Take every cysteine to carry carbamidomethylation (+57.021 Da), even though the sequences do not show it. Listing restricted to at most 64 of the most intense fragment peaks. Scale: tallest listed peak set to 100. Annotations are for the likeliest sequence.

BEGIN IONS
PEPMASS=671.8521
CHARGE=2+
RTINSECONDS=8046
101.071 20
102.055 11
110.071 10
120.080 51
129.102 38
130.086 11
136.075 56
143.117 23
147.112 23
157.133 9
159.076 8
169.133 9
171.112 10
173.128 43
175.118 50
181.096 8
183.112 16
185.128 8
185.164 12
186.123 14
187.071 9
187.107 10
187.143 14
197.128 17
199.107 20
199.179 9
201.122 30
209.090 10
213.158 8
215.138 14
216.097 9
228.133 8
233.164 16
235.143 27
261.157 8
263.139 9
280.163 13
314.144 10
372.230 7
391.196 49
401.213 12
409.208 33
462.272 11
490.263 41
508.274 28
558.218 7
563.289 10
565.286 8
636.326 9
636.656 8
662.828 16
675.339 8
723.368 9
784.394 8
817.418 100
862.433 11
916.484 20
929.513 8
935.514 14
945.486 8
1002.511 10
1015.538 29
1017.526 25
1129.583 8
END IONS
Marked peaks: a1 (102.055) | imm(F) (120.080) | y1 (175.118) | a2 (199.107) | b2-H2O (209.090) | y3 (401.213) | y7++ (409.208) | b5-H2O (508.274) | y7 (817.418) | y8 (916.484) | y9 (1017.526)
Possible peptides:
  EPVTVFPATPER | 90%
Modified residues: none; Monoisotopic mass: 1341.6929 Da; Bond coverage: 5 of 11; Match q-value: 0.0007; Observed mass: 1341.690 Da; Residues whose order the peaks leave open: E1-V3, F6-T9, P10-E11

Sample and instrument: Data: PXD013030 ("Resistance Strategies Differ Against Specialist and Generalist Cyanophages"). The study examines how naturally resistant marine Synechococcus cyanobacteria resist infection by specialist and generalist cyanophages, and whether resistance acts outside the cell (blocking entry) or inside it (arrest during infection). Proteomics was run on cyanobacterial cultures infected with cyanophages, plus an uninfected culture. Conditions of this sample: organism: Synechococcus; treatment: cyanophage infection. Enzyme: trypsin. Which instrument and fragmentation? Q Exactive and HCD.